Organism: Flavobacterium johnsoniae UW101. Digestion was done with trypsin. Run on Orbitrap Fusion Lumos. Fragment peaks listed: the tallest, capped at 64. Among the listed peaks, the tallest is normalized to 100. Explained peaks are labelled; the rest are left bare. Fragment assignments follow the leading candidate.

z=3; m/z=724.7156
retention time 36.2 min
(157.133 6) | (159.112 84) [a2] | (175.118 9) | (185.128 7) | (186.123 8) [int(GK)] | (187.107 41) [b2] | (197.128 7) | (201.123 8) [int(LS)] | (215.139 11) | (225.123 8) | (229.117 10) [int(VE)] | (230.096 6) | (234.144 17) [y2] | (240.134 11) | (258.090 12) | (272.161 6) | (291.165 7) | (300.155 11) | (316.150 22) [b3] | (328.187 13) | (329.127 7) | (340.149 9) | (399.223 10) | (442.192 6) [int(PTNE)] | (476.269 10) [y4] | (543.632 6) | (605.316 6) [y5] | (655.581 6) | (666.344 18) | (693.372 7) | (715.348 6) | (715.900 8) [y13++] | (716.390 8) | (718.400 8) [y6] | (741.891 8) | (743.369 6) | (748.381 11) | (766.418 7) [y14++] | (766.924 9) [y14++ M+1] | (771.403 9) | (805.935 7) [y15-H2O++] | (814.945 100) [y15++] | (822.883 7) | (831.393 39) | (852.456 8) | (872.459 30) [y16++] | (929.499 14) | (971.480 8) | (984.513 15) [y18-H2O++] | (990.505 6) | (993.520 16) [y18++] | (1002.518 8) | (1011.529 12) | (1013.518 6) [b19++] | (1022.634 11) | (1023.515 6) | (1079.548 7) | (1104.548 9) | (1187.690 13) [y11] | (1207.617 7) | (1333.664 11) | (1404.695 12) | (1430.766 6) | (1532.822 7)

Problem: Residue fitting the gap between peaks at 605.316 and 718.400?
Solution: The gap amounts to 113.084; the matching residue is leucine or isoleucine (L/I) at residue mass 113.084.

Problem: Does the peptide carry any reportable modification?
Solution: None to report.

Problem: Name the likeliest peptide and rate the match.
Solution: SVELDPTNEGGKKVLEELSK (confidence 0.99)
Another precursor seems to contribute: VDIAIPC[Carbamidomethyl]ATQNELTGEDAKK [z=3] - b3 328.19, b4 399.22, y7 748.38, y9 990.51, y10 1104.55, y12 1333.66, y13 1404.70